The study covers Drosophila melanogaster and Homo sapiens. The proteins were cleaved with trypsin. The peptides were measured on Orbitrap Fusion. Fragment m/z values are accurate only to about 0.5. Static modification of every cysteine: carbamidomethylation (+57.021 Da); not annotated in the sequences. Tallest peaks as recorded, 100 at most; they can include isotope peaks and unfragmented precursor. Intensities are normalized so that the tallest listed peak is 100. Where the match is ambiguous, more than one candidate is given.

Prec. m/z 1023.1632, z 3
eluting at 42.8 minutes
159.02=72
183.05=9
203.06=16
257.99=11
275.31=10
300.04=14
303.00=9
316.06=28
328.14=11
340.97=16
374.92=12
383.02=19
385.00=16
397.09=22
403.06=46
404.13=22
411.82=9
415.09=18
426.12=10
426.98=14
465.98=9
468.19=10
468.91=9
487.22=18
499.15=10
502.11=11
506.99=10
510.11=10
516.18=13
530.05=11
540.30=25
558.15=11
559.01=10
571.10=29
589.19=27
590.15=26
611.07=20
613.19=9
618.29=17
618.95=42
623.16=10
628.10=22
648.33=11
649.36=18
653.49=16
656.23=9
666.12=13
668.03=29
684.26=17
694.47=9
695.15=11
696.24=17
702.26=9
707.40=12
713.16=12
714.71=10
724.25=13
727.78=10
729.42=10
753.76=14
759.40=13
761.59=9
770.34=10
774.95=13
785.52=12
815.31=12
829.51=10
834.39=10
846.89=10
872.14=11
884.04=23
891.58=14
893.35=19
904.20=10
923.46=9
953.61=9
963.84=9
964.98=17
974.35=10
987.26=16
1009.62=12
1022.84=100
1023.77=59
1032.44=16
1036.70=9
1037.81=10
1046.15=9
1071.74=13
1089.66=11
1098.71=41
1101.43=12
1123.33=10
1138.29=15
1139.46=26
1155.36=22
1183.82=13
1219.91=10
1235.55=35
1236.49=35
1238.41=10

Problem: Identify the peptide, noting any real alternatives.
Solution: SDLWSLGITALEMAESQPPLCDLHPMR
Confidence: near certain
Alternatives: none

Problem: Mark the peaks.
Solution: y3 403.06, y4 540.30, y10 1235.55, y10++ 618.29, y15++ 891.58, y19++ 1098.71, y20++ 1155.36, b2 203.06, b3 316.06, b4 502.11, b5 589.19, b6 702.26, b7 759.40, b6-H2O 684.26, immonium W 159.02

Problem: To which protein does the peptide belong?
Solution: non-specific serine/threonine protein kinase (msn, Q9W002, Drosophila melanogaster), residues 221 to 247; the same sequence is also encoded elsewhere (other genes: 1).